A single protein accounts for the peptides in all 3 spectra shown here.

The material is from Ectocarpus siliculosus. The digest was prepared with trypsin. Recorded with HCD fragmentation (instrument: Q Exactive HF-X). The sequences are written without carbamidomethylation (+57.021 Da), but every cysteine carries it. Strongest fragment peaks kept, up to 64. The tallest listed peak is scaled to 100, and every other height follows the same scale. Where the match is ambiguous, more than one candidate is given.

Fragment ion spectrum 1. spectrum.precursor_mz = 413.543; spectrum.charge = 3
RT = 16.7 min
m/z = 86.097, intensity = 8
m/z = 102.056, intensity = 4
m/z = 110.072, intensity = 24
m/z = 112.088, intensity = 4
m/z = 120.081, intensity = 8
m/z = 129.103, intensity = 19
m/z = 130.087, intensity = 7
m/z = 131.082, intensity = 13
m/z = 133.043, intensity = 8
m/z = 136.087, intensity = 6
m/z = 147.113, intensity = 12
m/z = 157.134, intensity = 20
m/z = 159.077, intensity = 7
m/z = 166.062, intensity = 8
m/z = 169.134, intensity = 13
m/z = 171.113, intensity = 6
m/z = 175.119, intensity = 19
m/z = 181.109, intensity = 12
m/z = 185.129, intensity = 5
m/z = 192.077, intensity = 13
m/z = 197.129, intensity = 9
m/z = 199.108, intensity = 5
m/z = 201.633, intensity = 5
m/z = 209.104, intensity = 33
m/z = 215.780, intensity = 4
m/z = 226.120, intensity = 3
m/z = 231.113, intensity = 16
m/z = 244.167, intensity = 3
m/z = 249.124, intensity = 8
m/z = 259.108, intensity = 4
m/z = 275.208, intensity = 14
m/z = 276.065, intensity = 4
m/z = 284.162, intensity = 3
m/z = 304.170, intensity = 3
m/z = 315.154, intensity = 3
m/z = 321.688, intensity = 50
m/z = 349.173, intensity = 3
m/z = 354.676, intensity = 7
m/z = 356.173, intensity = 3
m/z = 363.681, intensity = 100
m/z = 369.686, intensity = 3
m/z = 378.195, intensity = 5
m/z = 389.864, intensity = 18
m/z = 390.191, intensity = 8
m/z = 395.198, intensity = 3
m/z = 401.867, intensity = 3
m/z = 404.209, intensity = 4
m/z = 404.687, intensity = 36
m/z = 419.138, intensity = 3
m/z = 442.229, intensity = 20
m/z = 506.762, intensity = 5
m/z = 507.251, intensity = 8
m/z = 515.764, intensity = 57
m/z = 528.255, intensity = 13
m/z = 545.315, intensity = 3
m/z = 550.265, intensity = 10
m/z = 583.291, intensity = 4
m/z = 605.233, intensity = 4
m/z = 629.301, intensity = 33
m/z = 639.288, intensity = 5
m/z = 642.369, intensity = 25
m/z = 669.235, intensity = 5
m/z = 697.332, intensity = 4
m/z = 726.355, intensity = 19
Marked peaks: 175.119 y1 | 201.633 y3²⁺ | 442.229 y8²⁺ | 515.764 y9²⁺ | 389.864 y10³⁺ | 209.104 b2 | 356.173 b3 | 369.686 y6-NH3²⁺ | 506.762 y9-H2O²⁺ | 507.251 y9-NH3²⁺ | 181.109 a2 | 102.056 immonium E | 110.072 immonium H | 112.088 immonium R-NH3 | 120.081 immonium F
Best hit: AHFGAHSEARR (prob. 0.99)

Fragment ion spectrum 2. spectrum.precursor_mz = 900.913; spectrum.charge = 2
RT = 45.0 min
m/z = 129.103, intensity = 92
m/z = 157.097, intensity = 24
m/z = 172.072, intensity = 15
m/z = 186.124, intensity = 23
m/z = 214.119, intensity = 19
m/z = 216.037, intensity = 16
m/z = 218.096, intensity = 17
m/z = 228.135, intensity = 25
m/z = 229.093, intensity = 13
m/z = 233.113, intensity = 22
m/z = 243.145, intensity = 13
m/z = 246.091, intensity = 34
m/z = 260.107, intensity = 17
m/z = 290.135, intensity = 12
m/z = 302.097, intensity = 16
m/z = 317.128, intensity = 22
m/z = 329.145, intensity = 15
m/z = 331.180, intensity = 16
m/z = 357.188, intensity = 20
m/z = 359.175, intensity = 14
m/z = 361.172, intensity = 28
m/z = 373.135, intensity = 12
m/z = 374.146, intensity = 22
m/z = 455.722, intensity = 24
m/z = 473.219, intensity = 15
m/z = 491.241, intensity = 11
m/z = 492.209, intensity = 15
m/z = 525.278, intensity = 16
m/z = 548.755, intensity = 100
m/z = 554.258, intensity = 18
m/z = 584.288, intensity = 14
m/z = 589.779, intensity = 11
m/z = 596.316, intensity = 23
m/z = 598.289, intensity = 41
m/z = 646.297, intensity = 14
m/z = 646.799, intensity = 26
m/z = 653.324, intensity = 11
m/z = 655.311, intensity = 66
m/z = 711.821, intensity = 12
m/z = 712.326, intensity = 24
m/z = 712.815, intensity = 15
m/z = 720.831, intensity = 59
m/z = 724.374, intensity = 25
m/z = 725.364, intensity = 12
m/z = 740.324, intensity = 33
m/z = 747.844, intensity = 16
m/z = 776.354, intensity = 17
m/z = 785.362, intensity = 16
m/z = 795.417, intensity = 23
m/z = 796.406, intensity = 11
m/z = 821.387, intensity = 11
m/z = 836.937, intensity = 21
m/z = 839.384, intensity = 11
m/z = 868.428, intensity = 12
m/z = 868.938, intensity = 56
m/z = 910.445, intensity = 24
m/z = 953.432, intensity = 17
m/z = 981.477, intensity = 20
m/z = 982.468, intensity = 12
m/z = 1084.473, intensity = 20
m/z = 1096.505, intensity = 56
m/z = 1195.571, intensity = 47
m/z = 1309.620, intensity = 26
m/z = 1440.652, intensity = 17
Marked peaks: 233.113 y2 | 290.135 y3 | 361.172 y4 | 492.209 y5 | 172.072 b2 | 229.093 b3 | 357.188 b4 | 525.278 b6 | 596.316 b7 | 724.374 b9 | 795.417 b10 | 910.445 b11 | 455.722 b11²⁺ | 981.477 b12 | 491.241 b12²⁺ | 1096.505 b13 | 548.755 b13²⁺ | 1195.571 b14 | 598.289 b14²⁺ | 1309.620 b15 | 655.311 b15²⁺ | 1440.652 b16 | 720.831 b16²⁺ | 589.779 b14-NH3²⁺ | 646.799 b15-NH3²⁺ | 711.821 b16-H2O²⁺ | 776.354 b18-NH3²⁺ | 129.103 int. GV-CO | 157.097 int. GV | 186.124 int. GK | 214.119 int. VN | 218.096 int. NM-CO | 228.135 int. AGV | 243.145 int. GGK | 246.091 int. NM | 260.107 int. MAG | 302.097 int. DAD | 317.128 int. NMA | 329.145 int. DVN | 359.175 int. MAGV | 373.135 int. ADAD
Best hit: NGGKPAAGAADADVNMAGVD (prob. 0.99)

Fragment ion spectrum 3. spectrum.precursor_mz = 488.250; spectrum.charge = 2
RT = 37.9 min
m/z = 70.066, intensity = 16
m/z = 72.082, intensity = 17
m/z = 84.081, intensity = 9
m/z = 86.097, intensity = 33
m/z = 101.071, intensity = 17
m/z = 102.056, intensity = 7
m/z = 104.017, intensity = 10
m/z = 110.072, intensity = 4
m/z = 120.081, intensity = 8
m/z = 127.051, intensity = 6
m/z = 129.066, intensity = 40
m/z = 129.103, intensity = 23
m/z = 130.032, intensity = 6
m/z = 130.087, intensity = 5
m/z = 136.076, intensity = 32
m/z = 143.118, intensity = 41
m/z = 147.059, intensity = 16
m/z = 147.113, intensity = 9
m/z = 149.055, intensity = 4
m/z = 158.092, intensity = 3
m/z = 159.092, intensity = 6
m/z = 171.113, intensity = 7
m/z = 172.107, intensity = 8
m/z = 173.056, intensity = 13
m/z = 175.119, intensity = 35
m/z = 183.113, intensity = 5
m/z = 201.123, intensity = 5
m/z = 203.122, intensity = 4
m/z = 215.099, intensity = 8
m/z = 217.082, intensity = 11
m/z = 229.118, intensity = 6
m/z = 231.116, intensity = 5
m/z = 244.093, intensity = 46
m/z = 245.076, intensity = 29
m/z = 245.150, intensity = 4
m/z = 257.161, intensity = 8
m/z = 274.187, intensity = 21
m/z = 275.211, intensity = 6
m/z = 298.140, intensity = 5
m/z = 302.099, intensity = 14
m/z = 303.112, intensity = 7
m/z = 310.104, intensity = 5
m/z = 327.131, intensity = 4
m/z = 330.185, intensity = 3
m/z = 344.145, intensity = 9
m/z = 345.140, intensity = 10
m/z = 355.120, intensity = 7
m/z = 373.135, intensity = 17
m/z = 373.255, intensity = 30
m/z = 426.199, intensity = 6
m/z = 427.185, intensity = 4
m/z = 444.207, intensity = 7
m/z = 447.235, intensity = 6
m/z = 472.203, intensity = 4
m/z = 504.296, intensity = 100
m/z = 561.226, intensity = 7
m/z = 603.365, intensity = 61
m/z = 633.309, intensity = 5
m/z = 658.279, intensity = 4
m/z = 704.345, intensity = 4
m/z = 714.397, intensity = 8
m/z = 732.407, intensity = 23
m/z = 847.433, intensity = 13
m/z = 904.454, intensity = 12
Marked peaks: 175.119 y1 | 274.187 y2 | 373.255 y3 | 504.296 y4 | 603.365 y5 | 732.407 y6 | 847.433 y7 | 904.454 y8 | 129.066 b2 | 244.093 b3 | 373.135 b4 | 472.203 b5 | 158.092 y1-NH3 | 257.161 y2-NH3 | 714.397 y6-H2O | 101.071 a2 | 345.140 a4 | 444.207 a5 | 173.056 int. GD | 201.123 int. EV-CO | 203.122 int. VM-CO | 217.082 int. DE-CO | 229.118 int. EV | 231.116 int. VM | 245.076 int. DE | 302.099 int. GDE | 330.185 int. VMV | 344.145 int. DEV | 72.082 immonium V | 102.056 immonium E
Best hit: AGDEVMVVR (prob. 0.99)

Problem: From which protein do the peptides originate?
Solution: 50S ribosomal protein L24, chloroplastic (Esi_0091_0005, D7G8N0).

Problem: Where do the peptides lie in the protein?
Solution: AHFGAHSEARR (43-53), AGDEVMVVR (77-85), NGGKPAAGAADADVNMAGVD (152-171).

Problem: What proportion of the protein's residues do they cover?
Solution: 23% (40 of 171 residues).